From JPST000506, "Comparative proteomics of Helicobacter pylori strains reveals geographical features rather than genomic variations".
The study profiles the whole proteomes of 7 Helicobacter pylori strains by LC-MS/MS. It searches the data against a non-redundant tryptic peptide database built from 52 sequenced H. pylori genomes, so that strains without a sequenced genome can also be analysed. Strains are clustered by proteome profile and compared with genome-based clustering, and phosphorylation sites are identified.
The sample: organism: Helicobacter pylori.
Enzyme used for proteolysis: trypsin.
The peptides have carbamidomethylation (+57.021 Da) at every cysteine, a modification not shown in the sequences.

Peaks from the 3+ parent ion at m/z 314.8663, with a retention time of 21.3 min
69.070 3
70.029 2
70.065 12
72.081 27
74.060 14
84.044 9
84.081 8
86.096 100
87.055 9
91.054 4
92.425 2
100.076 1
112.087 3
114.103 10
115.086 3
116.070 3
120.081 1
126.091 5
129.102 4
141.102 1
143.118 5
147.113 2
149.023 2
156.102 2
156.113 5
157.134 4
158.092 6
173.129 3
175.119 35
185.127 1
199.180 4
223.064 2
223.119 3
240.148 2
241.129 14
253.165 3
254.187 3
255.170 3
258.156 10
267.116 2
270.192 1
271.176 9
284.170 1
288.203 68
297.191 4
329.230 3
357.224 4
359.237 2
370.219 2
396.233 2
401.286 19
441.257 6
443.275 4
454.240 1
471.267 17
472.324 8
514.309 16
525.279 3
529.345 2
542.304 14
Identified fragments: 175.119 (y1 +R); 288.203 (y2 +I); 401.286 (y3 +L); 472.324 (y4 +A); 258.156 (b2 +TR); 357.224 (b3 +V); 471.267 (b4 +N); 542.304 (b5 +A); 158.092 (y1-NH3); 270.192 (y2-H2O); 271.176 (y2-NH3); 240.148 (b2-H2O); 241.129 (b2-NH3); 454.240 (b4-NH3); 525.279 (b5-NH3); 74.060 (a1); 329.230 (a3); 443.275 (a4); 514.309 (a5); 157.134 (internal AL-CO); 185.127 (internal AL); 370.219 (internal RVN); 441.257 (internal RVNA); 72.081 (imm V); 86.096 (imm L/I); 87.055 (imm N); 112.087 (imm R-NH3)
Match: TRVNALIR (confidence 99%)
Modified residues: none | Formula: C40H75N15O11 | Calculated monoisotopic mass: 941.5770 Da | Bond coverage: 6 of 7 | Order not fixed by the main ion series: T1-R2